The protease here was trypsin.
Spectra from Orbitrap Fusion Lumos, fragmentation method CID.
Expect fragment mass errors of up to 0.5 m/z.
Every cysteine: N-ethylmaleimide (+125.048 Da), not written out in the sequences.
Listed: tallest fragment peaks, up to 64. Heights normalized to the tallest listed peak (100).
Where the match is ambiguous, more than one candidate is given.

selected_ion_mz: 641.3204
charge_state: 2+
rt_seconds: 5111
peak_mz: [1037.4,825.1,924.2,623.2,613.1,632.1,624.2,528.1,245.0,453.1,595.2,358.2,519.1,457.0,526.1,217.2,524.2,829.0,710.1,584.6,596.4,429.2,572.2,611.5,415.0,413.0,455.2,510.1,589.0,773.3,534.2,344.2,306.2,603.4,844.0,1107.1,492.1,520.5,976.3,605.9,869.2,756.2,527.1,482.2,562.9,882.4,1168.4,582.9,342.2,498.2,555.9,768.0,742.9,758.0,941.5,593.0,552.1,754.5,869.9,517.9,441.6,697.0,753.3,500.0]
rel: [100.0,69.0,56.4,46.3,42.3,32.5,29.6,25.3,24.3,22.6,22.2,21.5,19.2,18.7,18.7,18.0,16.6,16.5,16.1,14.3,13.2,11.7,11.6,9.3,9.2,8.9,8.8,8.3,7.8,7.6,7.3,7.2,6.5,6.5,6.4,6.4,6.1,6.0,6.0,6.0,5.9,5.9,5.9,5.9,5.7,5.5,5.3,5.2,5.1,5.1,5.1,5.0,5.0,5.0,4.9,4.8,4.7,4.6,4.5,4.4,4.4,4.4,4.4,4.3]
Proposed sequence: IMLVDDAAFMR
Posterior probability: 0.99
Modified residues: none
Theoretical neutral mass: 1280.6257 Da
Precursor mass error: +0.4 ppm
Backbone bonds with an ion: 9 of 10
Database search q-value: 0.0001
Precursor neutral mass: 1280.626 Da
Order not shown by the fragments: M10-R11
Interpreted peaks: y2 306.2; y3 453.1; y4 524.2; y5 595.2; y6 710.1; y7 825.1; y7 2+ 413.0; y8 924.2; y9 1037.4; y9 2+ 519.1; y10 1168.4; y10 2+ 584.6; b2 245.0; b3 358.2; b4 457.0; b5 572.2; b9 976.3; y9-H2O 2+ 510.1; a2 217.2; a4 429.2; parent-H2O 2+ 632.1